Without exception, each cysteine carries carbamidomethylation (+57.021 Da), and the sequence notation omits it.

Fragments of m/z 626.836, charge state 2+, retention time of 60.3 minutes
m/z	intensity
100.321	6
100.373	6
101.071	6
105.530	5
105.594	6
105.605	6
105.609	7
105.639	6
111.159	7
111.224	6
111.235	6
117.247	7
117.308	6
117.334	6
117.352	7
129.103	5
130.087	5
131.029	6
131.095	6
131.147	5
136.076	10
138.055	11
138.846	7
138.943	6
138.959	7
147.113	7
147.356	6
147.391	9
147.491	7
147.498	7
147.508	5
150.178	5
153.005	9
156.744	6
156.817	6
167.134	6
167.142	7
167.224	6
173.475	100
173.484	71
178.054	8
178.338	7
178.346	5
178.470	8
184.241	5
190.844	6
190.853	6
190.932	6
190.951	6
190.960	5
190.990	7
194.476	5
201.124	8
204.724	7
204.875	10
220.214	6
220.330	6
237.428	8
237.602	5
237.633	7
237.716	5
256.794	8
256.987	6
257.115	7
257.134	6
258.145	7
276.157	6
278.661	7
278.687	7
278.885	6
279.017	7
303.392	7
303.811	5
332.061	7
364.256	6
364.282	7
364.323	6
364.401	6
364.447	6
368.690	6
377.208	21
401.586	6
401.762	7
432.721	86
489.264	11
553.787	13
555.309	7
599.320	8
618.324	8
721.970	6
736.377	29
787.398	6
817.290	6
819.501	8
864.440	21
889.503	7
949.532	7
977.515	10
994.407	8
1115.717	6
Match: RLEAEHQIEK (confidence 0.98)
Modifications: none; Chemical formula: C53H89N17O18; Measured neutral mass: 1251.657 Da; Residues the ladder does not order: R1-E5
Annotation: 101.071 (Q immonium); 129.103 (y1-H2O); 130.087 (y1-NH3); 147.113 (y1); 258.145 (y2-H2O); 276.157 (y2); 368.690 (b6 2+); 432.721 (b7 2+); 489.264 (b8 2+); 553.787 (b9 2+); 599.320 (b5); 618.324 (p-NH3 2+); 736.377 (b6); 864.440 (b7); 949.532 (a8); 977.515 (b8)

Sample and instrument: This one is from Nitratidesulfovibrio vulgaris str. Hildenborough. Sample conditions: strain: Hildenborough DSM 644; material: whole cell pellet; treatment: no sulfamethoxazole; dose: 0 µM; medium: hydrogen, acetate, sulfate; time: day 31, late stationary phase; extract: tryptic digest of crude extract. The proteins underwent trypsin digestion. Mass spectrometer: Orbitrap Fusion. Fragmentation method: HCD.